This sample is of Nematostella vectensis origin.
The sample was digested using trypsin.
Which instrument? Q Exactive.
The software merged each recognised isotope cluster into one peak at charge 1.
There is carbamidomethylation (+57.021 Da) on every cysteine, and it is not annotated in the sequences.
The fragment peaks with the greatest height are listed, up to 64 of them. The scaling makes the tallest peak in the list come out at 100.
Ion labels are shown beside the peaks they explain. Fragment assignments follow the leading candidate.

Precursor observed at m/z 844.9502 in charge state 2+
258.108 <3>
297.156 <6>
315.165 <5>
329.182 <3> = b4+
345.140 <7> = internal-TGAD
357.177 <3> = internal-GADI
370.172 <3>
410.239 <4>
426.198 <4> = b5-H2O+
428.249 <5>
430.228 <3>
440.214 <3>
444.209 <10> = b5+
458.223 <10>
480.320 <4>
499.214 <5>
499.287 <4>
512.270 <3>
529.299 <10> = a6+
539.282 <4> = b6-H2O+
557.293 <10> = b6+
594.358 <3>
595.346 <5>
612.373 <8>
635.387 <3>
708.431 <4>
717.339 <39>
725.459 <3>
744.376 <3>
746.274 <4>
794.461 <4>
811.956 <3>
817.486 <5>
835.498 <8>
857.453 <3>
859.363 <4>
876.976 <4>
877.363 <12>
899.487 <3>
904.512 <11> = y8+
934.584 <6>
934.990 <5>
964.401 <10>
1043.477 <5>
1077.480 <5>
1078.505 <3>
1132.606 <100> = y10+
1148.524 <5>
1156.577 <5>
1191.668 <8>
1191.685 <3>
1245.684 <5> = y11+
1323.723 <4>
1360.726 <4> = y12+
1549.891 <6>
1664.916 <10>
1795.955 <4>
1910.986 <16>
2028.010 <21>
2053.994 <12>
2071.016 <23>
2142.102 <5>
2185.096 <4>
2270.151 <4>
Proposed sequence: VTGADIPMPYAALLEK (0.90)
Explained intensity: 34% | Bond coverage: 4 of 15 | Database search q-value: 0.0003 | Taxon: Nematostella vectensis | Stretches of unproven order: V1-A4, P7-M8, P9-K16